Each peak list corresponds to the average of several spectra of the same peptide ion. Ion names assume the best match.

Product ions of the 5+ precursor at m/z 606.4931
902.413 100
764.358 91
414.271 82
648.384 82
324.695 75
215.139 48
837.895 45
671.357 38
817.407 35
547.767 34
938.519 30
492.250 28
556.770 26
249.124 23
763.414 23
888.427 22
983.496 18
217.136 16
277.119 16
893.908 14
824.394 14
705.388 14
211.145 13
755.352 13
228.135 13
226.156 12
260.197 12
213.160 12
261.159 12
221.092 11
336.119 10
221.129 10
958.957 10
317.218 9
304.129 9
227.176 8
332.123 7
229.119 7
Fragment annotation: 260.197 -> y2, 317.218 -> y3, 414.271 -> y4, 648.384 -> y6, 324.695 -> y6 2+, 763.414 -> y7, 983.496 -> y9, 492.250 -> y9 2+, 556.770 -> y10 2+, 226.156 -> b2, 817.407 -> b7, 764.358 -> b12 2+, 837.895 -> b13 2+, 902.413 -> b14 2+, 958.957 -> b15 2+, 547.767 -> y10-H2O 2+, 755.352 -> b12-H2O 2+, 893.908 -> b14-NH3 2+, 221.092 -> GY internal, 249.124 -> FE-CO internal, 261.159 -> IF internal, 277.119 -> FE internal, 336.119 -> GYD internal
Interpretation: KPESIFDYRFEDFEIEGYDPHPGIK [firm, 99%]
Mods: none | Monoisotopic mass: 3027.4291 Da | Intensity explained: 75% | Backbone bonds with an ion: 12 of 24 | Source protein: Thymidylate synthase (thyA, P0A884) | Species: Escherichia coli | Residues the ladder does not order: K1-P2, E3-D7, Y8-D12, G17-Y18, P20-H21, I24-K25

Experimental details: The sample material stems from Escherichia coli. Acquired with HCD fragmentation.